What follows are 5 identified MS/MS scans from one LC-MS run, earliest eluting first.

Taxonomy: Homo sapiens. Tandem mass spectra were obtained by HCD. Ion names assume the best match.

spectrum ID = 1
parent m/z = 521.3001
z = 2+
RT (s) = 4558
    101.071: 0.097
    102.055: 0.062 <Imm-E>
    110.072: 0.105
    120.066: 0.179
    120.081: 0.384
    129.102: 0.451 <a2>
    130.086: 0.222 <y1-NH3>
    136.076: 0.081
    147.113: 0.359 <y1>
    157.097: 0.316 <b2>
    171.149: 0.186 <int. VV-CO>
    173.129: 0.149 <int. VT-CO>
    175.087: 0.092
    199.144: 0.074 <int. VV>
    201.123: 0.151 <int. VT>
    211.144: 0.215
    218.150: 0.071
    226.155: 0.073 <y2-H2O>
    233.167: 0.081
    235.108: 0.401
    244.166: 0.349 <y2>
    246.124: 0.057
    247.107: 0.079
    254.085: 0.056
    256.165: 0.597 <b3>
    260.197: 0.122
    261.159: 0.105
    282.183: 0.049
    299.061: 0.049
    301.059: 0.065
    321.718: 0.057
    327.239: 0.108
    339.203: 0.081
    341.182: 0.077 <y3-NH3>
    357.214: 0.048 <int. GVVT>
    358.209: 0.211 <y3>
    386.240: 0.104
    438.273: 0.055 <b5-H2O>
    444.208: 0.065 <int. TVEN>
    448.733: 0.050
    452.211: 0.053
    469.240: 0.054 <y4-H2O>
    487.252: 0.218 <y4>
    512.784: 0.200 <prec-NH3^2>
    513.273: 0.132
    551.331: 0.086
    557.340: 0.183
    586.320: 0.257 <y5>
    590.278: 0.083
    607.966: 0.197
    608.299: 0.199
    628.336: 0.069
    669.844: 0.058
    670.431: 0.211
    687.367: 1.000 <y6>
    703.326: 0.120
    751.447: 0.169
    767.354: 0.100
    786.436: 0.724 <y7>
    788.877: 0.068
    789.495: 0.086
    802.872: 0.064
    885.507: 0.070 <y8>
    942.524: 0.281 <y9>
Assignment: VGVVTVENPK (confident, 99%)
Modified residues: none | Monoisotopic mass: 1040.5866 Da | Precursor error: -0.9 ppm | Source protein: Proteasome subunit alpha type-6 (PSMA6, P60900)

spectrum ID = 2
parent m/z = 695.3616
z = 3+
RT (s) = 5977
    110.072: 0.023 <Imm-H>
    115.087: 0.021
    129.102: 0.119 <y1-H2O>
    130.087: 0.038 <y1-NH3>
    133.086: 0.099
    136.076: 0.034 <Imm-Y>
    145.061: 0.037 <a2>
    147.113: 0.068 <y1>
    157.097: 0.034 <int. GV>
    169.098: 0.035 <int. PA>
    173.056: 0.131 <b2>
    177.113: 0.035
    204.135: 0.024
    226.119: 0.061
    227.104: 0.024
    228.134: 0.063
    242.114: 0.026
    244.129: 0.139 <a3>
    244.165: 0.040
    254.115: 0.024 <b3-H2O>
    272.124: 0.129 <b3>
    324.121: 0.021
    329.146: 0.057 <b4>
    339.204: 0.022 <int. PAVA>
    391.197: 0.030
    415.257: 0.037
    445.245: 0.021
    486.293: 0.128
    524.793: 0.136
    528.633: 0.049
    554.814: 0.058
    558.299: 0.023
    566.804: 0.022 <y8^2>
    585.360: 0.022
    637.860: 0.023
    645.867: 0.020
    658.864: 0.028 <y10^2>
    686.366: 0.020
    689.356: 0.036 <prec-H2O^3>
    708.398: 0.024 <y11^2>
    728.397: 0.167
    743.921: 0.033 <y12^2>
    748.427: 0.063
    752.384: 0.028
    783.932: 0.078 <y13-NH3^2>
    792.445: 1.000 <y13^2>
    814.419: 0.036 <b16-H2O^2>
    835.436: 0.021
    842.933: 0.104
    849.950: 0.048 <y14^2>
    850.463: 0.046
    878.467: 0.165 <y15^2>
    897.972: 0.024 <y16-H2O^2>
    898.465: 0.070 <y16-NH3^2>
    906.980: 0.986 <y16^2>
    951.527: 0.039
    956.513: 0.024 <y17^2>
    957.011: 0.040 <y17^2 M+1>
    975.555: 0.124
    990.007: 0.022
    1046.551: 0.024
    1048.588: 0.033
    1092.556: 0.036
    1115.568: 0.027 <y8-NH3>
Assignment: DGVGGDPAVALPHRRFEYK (confident, 99%)
Modified residues: none | Monoisotopic mass: 2083.0599 Da | Precursor error: +1.5 ppm | Source protein: Protein ERGIC-53 (LMAN1, P49257)

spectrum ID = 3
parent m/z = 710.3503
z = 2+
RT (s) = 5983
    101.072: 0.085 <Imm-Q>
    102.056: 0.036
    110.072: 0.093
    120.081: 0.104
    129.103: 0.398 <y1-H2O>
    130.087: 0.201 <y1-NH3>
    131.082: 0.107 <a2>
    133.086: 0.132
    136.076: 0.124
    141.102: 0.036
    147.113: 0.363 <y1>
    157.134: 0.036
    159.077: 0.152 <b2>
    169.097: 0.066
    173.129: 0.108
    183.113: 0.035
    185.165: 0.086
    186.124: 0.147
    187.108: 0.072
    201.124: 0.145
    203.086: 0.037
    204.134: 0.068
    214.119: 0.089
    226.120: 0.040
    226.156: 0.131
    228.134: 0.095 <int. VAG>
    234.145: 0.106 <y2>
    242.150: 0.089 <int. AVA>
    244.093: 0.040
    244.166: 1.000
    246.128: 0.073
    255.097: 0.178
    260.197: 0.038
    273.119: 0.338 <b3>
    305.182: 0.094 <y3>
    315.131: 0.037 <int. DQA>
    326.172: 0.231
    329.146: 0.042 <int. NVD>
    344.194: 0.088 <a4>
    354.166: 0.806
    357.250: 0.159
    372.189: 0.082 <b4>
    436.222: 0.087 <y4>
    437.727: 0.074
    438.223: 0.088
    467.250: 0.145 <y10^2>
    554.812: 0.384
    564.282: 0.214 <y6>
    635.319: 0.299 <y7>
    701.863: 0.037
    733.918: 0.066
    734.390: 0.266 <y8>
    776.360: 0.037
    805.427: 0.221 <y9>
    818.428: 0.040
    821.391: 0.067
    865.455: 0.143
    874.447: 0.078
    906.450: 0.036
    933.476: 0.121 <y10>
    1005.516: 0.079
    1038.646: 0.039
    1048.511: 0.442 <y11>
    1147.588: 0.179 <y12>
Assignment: SANVDQAVAGAMASK (confident, 99%)
Modified residues: none | Monoisotopic mass: 1418.6824 Da | Precursor error: +2.6 ppm | Source protein: Succinate-semialdehyde dehydrogenase, mitochondrial (ALDH5A1, P51649)

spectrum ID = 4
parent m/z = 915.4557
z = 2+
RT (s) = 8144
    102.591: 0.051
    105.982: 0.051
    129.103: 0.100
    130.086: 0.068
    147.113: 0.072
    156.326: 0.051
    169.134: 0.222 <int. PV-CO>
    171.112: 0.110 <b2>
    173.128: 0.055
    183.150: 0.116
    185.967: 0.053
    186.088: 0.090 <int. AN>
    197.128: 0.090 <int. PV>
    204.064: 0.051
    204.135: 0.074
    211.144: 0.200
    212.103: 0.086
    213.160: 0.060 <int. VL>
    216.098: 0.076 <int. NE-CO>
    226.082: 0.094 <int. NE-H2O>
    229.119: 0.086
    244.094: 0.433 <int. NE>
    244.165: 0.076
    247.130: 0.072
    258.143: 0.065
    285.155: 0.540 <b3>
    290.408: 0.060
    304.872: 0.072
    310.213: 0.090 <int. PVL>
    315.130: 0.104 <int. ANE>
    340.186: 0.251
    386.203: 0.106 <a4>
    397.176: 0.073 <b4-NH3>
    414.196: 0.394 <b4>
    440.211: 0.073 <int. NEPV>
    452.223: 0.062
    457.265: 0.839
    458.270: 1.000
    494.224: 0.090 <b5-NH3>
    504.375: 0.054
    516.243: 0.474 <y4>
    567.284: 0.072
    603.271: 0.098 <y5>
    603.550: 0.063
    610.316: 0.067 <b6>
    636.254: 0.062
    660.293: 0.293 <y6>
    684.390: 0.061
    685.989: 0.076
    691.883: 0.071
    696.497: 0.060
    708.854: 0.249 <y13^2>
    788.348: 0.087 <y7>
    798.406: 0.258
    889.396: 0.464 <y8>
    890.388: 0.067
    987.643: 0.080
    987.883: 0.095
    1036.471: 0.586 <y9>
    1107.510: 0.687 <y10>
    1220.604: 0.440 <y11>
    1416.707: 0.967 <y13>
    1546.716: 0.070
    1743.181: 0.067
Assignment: VANEPVLAFTQGSPERD (confident, 99%)
Modified residues: none | Monoisotopic mass: 1828.8955 Da | Precursor error: +0.7 ppm | Source protein: Delta-1-pyrroline-5-carboxylate dehydrogenase, mitochondrial (ALDH4A1, P30038)

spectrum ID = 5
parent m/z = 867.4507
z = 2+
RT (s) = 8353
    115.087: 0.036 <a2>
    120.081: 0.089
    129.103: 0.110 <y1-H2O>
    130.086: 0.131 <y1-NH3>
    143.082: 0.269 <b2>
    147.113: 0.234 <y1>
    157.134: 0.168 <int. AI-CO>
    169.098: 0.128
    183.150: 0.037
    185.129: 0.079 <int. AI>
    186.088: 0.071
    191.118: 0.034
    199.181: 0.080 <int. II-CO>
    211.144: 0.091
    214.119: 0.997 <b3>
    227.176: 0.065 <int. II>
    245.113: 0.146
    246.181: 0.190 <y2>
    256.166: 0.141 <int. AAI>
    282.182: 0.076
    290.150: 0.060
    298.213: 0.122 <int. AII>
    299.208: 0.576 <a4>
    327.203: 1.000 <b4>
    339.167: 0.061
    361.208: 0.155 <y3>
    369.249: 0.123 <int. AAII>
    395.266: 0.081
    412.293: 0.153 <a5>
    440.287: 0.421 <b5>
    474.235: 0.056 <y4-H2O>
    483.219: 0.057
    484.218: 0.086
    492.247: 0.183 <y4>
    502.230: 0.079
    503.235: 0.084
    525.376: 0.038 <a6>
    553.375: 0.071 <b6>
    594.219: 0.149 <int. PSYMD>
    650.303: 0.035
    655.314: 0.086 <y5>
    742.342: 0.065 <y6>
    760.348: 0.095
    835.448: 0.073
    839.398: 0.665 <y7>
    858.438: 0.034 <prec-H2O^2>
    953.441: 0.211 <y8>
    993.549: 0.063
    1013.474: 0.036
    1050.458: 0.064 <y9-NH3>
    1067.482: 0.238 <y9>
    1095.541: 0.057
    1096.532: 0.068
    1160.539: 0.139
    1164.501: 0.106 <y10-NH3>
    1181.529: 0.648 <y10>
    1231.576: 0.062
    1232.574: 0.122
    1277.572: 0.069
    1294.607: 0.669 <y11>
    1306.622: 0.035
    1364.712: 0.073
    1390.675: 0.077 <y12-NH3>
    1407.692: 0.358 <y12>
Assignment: AAAIILNNNPSYMDVK (confident, 99%)
Modified residues: none | Monoisotopic mass: 1732.8818 Da | Precursor error: +2.9 ppm | Source protein: Microsomal triglyceride transfer protein large subunit (MTTP, P55157)